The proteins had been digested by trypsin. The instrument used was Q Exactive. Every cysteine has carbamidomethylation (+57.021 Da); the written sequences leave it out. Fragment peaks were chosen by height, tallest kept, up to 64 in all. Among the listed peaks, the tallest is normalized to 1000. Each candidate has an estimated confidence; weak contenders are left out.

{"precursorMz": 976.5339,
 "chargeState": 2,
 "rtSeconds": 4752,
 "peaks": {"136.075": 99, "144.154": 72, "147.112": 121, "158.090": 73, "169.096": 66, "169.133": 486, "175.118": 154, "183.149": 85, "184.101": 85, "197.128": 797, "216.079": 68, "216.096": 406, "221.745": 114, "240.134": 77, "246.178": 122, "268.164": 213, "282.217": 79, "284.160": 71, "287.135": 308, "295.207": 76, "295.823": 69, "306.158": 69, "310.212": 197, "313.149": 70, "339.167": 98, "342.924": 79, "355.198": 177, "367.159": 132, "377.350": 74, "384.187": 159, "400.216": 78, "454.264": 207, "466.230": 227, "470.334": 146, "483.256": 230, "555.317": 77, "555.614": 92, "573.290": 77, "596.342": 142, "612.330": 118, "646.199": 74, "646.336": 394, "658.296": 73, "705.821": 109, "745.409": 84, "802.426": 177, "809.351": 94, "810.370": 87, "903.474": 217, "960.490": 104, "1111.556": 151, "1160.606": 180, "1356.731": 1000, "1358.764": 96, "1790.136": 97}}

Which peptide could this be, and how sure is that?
{"TNAPVIPVSAVTGVGLDDVK": 0.99}

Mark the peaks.
y1+: 147.112
int AP: 169.096
int PV-CO: 169.133
int PV: 197.128
b2+: 216.096
y2+: 246.178
int APV: 268.164
int PVS: 284.160
b3+: 287.135
int PVI: 310.212
int PVSA: 355.198
b4-NH3+: 367.159
b4+: 384.187
int PVSAV: 454.264
b5-NH3+: 466.230
b5+: 483.256
b6+: 596.342
y6+: 646.336
y7+: 745.409
y8+: 802.426
y9+: 903.474
y12+: 1160.606
y14+: 1356.731

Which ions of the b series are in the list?
b2, b3, b4, b5 and b6.